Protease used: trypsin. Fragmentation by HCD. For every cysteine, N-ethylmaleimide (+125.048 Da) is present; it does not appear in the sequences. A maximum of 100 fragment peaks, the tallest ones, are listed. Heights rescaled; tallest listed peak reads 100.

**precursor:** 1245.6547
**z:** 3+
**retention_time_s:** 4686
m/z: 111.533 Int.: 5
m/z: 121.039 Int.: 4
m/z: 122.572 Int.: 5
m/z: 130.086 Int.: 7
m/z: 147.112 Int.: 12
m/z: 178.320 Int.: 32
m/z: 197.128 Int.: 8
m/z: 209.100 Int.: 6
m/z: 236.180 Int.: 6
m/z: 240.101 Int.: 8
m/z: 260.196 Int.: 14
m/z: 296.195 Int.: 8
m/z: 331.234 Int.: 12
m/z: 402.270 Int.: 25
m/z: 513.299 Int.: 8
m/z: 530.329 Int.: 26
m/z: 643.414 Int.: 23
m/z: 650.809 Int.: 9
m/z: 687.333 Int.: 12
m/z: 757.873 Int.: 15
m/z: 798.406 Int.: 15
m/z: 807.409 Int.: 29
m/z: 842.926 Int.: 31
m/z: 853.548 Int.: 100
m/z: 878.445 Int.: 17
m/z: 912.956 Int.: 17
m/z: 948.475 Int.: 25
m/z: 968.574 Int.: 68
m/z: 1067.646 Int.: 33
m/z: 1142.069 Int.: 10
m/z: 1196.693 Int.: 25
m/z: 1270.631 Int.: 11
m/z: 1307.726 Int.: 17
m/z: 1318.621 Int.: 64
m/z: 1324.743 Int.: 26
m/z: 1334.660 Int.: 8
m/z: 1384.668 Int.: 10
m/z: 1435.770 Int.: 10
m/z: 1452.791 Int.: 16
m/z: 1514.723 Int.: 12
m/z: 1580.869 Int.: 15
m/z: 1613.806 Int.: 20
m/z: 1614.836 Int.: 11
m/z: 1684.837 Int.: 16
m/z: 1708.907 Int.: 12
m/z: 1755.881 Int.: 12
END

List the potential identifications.
SSTASPRPSTSSATPVVAASALQQQQEVDPLLQAAIK
Reliability: 0.99
Also possible: none

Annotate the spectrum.
853.548 -> y8; 968.574 -> y9; 1318.621 -> b14; 1067.646 -> y10; 842.926 -> b18^2; 807.409 -> b17^2; 1324.743 -> y12; 530.329 -> y5; 1196.693 -> y11; 948.475 -> b21-18^2; 402.270 -> y4; 643.414 -> y6; 1613.806 -> b17; 1307.726 -> y12-17; 878.445 -> b19^2; 912.956 -> b20-18^2; 1684.837 -> b18; 1452.791 -> y13; 798.406 -> b17-18^2; 1580.869 -> y14; 757.873 -> b16^2; 260.196 -> y2; 147.112 -> y1; 1514.723 -> b16; 1755.881 -> b19; 331.234 -> y3; 687.333 -> b7; 1708.907 -> y15; 1142.069 -> b24^2; 1435.770 -> y13-17; 650.809 -> b14-18^2; 1334.660 -> b27^2; 513.299 -> y5-17; 296.195 -> internal PVV; 197.128 -> internal PV; 130.086 -> y1-17